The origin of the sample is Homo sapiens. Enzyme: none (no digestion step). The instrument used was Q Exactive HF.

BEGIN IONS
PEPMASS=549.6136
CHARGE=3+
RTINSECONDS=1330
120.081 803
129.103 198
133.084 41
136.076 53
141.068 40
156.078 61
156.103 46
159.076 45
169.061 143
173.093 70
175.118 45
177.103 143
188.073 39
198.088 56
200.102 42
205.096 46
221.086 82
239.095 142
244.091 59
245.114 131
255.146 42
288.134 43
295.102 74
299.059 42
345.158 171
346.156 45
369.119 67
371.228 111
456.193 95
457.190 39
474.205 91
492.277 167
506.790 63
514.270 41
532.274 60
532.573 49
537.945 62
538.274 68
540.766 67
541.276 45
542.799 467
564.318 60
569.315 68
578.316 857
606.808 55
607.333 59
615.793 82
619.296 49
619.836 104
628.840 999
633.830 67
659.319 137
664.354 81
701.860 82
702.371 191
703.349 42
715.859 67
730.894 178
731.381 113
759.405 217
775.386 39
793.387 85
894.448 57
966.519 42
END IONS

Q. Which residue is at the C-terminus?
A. Glutamate [E].

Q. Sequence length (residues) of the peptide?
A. It contains 15 residues.

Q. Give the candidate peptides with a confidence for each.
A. EGGFTATGQRQLRPE (very high)

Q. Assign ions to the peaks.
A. immonium F at 120.081; a(2) at 159.076; b(2)-H2O at 169.061; internal-TA at 173.093; internal-GF-CO at 177.103; internal-GF at 205.096; b(3) at 244.091; y(2) at 245.114; b(5)-H2O at 474.205; y(8) 2+ at 492.277; y(9) 2+ at 542.799; y(10)-H2O 2+ at 569.315; y(10) 2+ at 578.316; y(11)-H2O 2+ at 619.836; y(11) 2+ at 628.840; b(13) 2+ at 701.860; y(12) 2+ at 702.371; y(13) 2+ at 730.894; y(14) 2+ at 759.405; y(8)-NH3 at 966.519

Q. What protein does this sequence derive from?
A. Extracellular matrix protein 1 (ECM1, Q16610), residues 22 to 36.

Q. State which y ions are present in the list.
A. y2, y8, y9, y10, y11, y12, y13 and y14.

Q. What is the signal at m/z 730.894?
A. That's y(13) 2+ at m/z 730.894, in other words the last 13 residues (GFTATGQRQLRPE), charge 2+.